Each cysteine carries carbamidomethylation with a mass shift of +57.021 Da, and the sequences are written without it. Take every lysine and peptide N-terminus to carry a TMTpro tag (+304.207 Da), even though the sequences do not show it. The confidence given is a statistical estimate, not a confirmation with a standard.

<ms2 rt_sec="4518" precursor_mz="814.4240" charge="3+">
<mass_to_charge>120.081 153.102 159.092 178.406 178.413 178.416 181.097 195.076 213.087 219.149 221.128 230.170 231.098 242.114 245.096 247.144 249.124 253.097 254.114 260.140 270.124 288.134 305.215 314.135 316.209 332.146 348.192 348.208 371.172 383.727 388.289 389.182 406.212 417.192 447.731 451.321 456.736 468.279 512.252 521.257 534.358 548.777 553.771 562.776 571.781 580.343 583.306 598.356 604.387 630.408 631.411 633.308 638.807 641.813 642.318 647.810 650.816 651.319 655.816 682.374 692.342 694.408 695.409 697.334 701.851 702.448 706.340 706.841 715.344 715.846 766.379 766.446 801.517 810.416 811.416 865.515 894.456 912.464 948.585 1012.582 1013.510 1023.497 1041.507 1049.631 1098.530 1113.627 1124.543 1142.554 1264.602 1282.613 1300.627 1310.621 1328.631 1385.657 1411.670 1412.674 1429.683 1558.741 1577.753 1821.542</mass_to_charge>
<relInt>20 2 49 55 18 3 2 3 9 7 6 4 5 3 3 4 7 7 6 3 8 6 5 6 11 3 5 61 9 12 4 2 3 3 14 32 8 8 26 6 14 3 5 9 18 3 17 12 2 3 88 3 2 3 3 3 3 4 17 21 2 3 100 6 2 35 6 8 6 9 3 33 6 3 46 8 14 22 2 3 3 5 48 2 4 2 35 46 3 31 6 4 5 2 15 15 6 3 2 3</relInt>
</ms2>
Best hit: YDVETETWTFVAPM[Oxidation]K - 0.99
Modified residues: oxidation on M14 | Molecular formula: C100[13C]14H171N19[15N]4O33S | Matched intensity: 72% | Source protein: Kelch-like ECH-associated protein 1 (KEAP1, Q14145) | Location: 537-551 | Organism: Homo sapiens
Peak assignments: {"y1": 451.321, "y2": 598.356, "y3": 695.409, "y3^2": 348.208, "y4": 766.446, "y4^2": 383.727, "y5": 865.515, "y6": 1012.582, "y7": 1113.627, "b1": 468.279, "b2": 583.306, "b3": 682.374, "b4": 811.416, "b5": 912.464, "b6": 1041.507, "b7": 1142.554, "b8": 1328.631, "b9": 1429.683, "y2-CH4SO": 534.358, "y2-H2O": 580.343, "y3-CH4SO": 631.411, "y3-CH4SO^2": 316.209, "y4-CH4SO": 702.448, "y5-CH4SO": 801.517, "y6-CH4SO": 948.585, "y7-CH4SO": 1049.631, "b5-H2O": 894.456, "b6-H2O": 1023.497, "b7-H2O": 1124.543, "b8-H2O": 1310.621, "b9-H2O": 1411.670, "b10-H2O": 1558.741, "a6": 1013.510, "int(ET-H2O)": 213.087, "int(FV-CO)": 219.149, "int(TF-CO)": 221.128, "int(ET)": 231.098, "int(PM[Oxidation])": 245.096, "int(FV)": 247.144, "int(TF)": 249.124, "int(TW-CO)": 260.140, "int(TW-H2O)": 270.124, "int(TW)": 288.134, "int(TET-H2O)": 314.135, "int(TET)": 332.146, "int(TFV)": 348.192, "int(TWT-H2O)": 371.172, "int(TWT)": 389.182, "Imm-F": 120.081, "Imm-W": 159.092, "tag ion": 305.215, "b9-H2O 13C": 1412.674}

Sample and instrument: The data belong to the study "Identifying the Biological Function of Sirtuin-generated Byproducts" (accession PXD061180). Sampled organism(s): Homo sapiens. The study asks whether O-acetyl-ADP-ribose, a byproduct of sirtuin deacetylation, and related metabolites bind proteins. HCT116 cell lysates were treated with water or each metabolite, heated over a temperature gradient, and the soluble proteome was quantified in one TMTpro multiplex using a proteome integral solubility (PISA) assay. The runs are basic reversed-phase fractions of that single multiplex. Experimental condition: strain: HCT116; material: cell lysate; extract: soluble fraction after 48-58 °C heat gradient; multiplexed treatments: water control, O-acetyl-ADP-ribose, ADP-ribose, nicotinamide, NAD, AMP (1 mM each). Proteins were subjected to digestion with trypsin. The instrument in this experiment was Orbitrap Fusion Lumos; ions were fragmented by HCD.